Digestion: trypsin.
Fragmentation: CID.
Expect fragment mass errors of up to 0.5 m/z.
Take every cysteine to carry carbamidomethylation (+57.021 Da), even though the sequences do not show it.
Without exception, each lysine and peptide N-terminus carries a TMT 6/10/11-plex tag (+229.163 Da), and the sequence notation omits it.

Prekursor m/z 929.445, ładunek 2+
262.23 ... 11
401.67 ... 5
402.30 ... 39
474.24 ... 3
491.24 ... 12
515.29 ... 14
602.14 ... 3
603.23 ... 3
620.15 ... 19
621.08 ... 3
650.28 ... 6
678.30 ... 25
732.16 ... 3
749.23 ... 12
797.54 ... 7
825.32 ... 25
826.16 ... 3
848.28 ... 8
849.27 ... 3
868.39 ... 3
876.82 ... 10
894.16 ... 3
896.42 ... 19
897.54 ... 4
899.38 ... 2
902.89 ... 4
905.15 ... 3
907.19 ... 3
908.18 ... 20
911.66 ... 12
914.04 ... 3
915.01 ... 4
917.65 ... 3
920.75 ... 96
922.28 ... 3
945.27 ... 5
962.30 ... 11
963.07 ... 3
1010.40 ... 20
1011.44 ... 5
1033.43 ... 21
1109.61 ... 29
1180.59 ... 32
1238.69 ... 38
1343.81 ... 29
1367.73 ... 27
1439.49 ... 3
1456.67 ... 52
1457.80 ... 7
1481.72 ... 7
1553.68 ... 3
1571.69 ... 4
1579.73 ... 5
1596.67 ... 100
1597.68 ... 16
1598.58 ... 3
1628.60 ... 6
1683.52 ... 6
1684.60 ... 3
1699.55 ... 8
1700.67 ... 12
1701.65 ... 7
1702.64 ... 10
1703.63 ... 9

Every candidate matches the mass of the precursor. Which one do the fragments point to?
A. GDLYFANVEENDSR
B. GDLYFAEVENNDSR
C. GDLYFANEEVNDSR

Choice A (GDLYFANVEENDSR).

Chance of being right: 99%
Fragment matches:
y(2)	262.23
y(4)	491.24
y(5)	620.15
y(6)	749.23
y(7)	848.28
y(8)	962.30
y(9)	1033.43
y(10)	1180.59
y(11)	1343.81
y(12)	1456.67
y(13)	1571.69
b(2)	402.30
b(3)	515.29
b(4)	678.30
b(5)	825.32
b(6)	896.42
b(7)	1010.40
b(8)	1109.61
b(9)	1238.69
b(10)	1367.73
b(11)	1481.72
b(12)	1596.67
y(4)-NH3	474.24
y(5)-H2O	602.14
y(5)-NH3	603.23
y(6)-NH3	732.16
y(8)-NH3	945.27
y(12)-NH3	1439.49
y(13)-H2O	1553.68
b(12)-NH3	1579.73
a(4)	650.28
a(5)	797.54
a(6)	868.39
precursor-H2O++	920.75
y(5) M+1	621.08
b(5) M+1	826.16
y(7) M+1	849.27
b(6) M+1	897.54
b(7) M+1	1011.44
y(12) M+1	1457.80
b(12) M+1	1597.68